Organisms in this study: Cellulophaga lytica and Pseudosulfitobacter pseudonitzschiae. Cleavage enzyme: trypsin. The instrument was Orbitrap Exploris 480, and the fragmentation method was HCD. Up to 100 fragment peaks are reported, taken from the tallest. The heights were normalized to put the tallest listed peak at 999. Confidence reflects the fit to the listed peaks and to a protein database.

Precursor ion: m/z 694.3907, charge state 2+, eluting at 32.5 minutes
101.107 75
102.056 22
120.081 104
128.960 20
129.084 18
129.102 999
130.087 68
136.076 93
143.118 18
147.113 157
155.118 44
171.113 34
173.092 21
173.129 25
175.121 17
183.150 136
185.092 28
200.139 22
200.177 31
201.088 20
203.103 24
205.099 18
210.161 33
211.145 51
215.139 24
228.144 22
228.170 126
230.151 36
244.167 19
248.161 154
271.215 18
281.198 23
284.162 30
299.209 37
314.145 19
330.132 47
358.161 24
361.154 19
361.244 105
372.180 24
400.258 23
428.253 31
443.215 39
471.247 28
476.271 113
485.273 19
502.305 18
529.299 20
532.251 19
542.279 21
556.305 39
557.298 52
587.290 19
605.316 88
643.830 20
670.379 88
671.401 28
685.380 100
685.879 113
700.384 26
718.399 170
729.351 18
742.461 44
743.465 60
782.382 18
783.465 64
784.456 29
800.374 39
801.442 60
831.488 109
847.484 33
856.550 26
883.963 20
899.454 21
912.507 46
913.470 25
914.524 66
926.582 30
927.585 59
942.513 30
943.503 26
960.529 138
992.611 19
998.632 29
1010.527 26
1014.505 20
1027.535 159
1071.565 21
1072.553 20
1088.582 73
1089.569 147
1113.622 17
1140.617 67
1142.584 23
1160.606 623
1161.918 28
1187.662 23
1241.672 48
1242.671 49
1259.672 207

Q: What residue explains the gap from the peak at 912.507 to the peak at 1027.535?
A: The distance between the peaks is 115.028, which fits the residue mass of aspartate (D), 115.027.

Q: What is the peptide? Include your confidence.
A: KVAEEILEDLTK
Confidence in the match: confident, 99%
Other candidates: nothing close

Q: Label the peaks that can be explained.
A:
y1-H2O	129.102
y10	1160.606
y11	1259.672
y6	718.399
b9	1027.535
y1	147.113
y2	248.161
y9	1089.569
y8	960.529
b2	228.170
precursor-NH3(2+)	685.879
y4	476.271
y7	831.488
y3	361.244
precursor-H2O(2+)	685.380
y5	605.316
b6	670.379
a1	101.107
y1-NH3	130.087
b10	1140.617
b7	783.465
b5	557.298
b2-NH3	211.145
b11+i	1242.671
b11	1241.672
AEE internal	330.132
b8	912.507
AEEI internal	443.215
b3	299.209
y2-H2O	230.151
VA internal	171.113
b2-H2O	210.161
a2	200.177
b4	428.253
y8-H2O	942.513
ILED internal	471.247
y8-NH3	943.503
y6-H2O	700.384
EEI internal	372.180
LED internal	358.161
LT internal	215.139
a4	400.258
y10-H2O	1142.584
b3-H2O	281.198
imm(E)	102.056
AE-CO internal	173.092
y9-H2O	1071.565
a5	529.299
AE internal	201.088
y9-NH3	1072.553
a3	271.215
VA-CO internal	143.118

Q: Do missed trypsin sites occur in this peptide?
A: The missed-cleavage count is 1, with no cut after K1.

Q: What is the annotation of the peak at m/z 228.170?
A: m/z 228.170: b2, the first 2 residues (KV), charge 1+.